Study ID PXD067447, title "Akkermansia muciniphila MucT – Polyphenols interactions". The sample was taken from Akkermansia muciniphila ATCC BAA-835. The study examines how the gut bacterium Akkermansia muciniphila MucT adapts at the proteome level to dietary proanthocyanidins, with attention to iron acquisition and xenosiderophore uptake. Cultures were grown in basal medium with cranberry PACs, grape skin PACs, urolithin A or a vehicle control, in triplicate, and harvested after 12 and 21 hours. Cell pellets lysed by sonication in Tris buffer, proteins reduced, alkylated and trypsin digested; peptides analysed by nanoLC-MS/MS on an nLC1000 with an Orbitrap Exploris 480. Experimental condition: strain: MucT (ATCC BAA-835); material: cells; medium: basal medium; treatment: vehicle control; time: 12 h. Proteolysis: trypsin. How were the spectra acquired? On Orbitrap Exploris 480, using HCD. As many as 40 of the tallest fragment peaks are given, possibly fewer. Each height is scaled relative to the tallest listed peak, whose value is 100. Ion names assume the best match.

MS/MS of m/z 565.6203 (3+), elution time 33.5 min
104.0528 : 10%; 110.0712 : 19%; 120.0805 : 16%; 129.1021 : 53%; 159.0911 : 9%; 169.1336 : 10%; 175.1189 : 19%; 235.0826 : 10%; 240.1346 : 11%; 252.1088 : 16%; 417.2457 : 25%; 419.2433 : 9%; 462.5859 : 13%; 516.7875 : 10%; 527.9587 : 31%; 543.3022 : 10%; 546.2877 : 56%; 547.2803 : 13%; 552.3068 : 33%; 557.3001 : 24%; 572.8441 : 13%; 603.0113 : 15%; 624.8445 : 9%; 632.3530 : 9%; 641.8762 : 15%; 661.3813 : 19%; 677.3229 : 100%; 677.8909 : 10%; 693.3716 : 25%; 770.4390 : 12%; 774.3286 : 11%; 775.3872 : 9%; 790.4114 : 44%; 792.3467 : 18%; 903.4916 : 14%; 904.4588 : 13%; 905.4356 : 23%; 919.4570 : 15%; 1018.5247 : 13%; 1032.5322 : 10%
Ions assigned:
ion	m/z
y1 +R	175.1189
y3 +LE	417.2457
y4 +E	546.2877
y5 +M	677.3229
y6 +L	790.4114
y7 +L	903.4916
b7	792.3467
b8 +L	905.4356
b9 +L	1018.5247
imm(M)	104.0528
imm(F)	120.0805
Hits:
1) FKNEDASLLMELER 0.90
Chemical formula: C73H119N19O25S; Precursor error: +2.7 ppm; Explained intensity: 43%; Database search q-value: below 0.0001; Protein match: Ribonuclease G (Amuc_0541, B2UP09); Position in protein: 466-479